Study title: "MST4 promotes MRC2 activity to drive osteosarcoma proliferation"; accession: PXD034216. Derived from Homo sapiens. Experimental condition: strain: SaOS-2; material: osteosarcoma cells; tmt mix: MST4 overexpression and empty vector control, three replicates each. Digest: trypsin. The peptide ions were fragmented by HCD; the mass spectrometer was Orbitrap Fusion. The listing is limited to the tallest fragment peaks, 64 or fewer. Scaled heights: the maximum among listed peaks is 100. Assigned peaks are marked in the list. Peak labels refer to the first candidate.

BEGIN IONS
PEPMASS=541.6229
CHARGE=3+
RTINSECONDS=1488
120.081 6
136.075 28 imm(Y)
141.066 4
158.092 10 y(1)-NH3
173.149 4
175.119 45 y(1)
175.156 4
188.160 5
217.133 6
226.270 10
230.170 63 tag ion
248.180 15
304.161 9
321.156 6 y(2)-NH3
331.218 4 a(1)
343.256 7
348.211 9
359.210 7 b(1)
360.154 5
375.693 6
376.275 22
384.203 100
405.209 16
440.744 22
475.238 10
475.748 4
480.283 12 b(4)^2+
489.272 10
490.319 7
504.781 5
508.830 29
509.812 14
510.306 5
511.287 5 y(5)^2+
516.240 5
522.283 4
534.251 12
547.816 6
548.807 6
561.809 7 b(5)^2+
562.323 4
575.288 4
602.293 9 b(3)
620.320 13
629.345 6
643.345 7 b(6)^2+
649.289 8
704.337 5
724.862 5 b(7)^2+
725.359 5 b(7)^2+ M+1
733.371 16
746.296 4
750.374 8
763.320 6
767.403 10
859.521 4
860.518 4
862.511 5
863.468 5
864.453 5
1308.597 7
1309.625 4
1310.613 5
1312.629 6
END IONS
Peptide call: [+229.1629]-EQDK[+229.1629]YYYR 98%
Mods: a TMT 6/10/11-plex tag on the N-terminus and a TMT 6/10/11-plex tag on K4 | Chemical formula: C69[13C]8H113N15[15N]2O21 | Precursor mass error: -2.3 ppm | Intensity explained: 30% | Backbone bonds with an ion: 6 of 7 | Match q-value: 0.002 | Protein match: 6-phosphofructo-2-kinase/fructose-2,6-bisphosphatase 3 (PFKFB3, Q16875) | Precursor neutral mass: 1621.847 Da